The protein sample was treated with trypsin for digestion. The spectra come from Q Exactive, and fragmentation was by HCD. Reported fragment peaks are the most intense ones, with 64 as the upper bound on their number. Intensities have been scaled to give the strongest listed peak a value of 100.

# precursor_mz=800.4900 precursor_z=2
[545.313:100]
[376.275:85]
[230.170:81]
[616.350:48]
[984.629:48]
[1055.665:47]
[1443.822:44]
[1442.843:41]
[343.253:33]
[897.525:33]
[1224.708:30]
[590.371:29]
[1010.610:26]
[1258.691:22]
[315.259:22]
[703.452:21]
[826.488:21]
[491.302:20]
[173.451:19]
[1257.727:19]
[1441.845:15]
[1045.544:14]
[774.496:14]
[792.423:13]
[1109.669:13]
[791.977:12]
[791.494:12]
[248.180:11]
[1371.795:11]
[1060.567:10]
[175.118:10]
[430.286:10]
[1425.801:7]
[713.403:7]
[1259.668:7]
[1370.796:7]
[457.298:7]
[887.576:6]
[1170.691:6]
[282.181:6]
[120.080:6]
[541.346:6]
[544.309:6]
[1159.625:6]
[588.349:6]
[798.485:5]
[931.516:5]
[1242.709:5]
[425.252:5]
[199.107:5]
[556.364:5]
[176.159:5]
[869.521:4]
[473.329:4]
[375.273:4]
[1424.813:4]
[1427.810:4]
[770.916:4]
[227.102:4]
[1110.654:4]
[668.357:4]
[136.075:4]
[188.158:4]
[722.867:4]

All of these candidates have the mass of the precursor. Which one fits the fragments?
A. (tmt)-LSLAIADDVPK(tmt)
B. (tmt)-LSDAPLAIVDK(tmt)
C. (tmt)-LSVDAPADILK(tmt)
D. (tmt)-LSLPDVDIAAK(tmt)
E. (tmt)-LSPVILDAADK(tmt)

Candidate B, (tmt)-LSDAPLAIVDK(tmt). The b and y ions that match come to 7 for A, 20 for B, 6 for C, 6 for D and 8 for E.

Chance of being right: 0.99
Peak labels:
intact tag	230.170
internal APL	282.181
a1	315.259
b1	343.253
y1	376.275
b2	430.286
y2	491.302
b3	545.313
y3	590.371
b4	616.350
y4	703.452
b5	713.403
y5	774.496
p-17(2+)	791.977
b6	826.488
y6	887.576
b7	897.525
y7	984.629
b8	1010.610
y8	1055.665
b9	1109.669
y9	1170.691
b10	1224.708
y10	1257.727